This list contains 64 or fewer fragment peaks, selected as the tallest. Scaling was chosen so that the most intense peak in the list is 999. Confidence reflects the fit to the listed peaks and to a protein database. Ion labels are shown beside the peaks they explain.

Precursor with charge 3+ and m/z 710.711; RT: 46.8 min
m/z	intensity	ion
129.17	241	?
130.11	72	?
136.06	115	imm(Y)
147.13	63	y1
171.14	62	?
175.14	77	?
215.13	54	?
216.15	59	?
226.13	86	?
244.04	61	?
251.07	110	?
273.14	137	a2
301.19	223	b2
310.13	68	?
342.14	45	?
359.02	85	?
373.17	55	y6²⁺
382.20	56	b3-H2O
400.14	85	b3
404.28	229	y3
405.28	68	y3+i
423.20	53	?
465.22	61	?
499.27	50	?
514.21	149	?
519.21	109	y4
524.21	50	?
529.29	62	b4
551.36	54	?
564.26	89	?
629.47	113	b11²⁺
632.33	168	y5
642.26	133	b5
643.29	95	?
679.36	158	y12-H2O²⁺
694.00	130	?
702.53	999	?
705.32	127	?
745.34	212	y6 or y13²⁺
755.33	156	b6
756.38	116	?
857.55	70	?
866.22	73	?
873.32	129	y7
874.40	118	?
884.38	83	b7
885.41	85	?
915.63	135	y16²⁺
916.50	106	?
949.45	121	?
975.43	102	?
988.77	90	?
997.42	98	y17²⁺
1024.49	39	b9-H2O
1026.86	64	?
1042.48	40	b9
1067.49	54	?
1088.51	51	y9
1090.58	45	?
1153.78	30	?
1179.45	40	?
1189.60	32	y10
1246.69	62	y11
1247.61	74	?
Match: HYVELLEGTNTQLLDTRK
Posterior probability: 0.99
PTMs: none
Formula: C93H152N26O31
Monoisotopic mass: 2129.1117 Da
Explained intensity: 41%
Cleavages seen: 15 of 17
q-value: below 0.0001

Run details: Digested with trypsin. Acquired on Orbitrap Fusion with HCD. Fragments were measured at unit resolution, so match them within 0.5 m/z.